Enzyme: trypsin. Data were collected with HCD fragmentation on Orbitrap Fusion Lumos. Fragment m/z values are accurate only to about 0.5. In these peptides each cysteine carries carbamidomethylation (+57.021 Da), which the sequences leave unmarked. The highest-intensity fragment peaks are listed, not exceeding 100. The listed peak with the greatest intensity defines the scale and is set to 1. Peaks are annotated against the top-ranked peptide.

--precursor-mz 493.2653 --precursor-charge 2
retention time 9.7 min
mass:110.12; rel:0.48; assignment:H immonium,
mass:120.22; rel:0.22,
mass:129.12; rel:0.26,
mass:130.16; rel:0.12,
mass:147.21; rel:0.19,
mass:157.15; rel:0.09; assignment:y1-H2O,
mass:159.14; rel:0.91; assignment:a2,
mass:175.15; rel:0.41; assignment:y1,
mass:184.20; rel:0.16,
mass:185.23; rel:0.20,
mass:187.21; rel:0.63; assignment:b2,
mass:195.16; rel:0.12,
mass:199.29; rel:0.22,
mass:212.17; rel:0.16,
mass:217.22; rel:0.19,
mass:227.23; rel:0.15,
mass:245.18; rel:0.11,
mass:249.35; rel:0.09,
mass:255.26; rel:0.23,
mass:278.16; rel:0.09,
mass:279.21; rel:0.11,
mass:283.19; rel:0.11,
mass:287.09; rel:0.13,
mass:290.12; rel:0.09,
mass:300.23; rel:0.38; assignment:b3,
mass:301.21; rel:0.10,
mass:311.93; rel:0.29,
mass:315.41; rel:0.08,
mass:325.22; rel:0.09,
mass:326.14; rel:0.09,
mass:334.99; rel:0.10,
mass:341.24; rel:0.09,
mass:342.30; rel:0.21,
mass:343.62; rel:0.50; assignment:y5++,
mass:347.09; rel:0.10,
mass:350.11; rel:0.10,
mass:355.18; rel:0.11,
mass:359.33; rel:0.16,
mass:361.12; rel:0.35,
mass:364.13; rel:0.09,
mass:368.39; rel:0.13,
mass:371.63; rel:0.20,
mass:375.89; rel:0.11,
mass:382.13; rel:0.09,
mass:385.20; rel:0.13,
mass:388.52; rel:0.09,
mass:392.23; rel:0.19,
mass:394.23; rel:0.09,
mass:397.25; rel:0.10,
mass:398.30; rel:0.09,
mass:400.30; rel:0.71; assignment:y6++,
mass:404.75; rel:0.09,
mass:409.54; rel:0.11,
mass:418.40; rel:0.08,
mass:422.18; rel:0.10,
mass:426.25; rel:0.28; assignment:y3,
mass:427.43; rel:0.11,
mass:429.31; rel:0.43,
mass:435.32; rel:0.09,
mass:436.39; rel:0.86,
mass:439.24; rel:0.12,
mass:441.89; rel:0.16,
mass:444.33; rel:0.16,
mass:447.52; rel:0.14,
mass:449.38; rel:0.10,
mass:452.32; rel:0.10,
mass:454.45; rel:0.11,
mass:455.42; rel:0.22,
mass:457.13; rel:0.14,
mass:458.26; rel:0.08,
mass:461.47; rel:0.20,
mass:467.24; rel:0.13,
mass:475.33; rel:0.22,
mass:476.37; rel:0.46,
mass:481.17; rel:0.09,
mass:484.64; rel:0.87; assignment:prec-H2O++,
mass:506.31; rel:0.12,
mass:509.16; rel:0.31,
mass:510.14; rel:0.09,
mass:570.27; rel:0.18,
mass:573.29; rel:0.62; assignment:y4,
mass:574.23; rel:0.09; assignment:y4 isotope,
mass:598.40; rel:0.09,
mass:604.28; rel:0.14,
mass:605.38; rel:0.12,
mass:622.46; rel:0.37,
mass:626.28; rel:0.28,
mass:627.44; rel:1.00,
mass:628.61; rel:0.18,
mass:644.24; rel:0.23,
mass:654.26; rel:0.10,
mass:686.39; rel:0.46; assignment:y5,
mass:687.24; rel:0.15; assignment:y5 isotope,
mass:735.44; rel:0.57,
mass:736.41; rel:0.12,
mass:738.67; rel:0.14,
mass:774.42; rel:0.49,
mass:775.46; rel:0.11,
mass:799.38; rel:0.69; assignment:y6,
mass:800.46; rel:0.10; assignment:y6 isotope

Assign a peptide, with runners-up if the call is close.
{"SVIIM[Oxidation]NHR": "confident, 99%"}

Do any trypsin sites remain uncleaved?
Missed cleavages: none.

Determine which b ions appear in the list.
b2 and b3.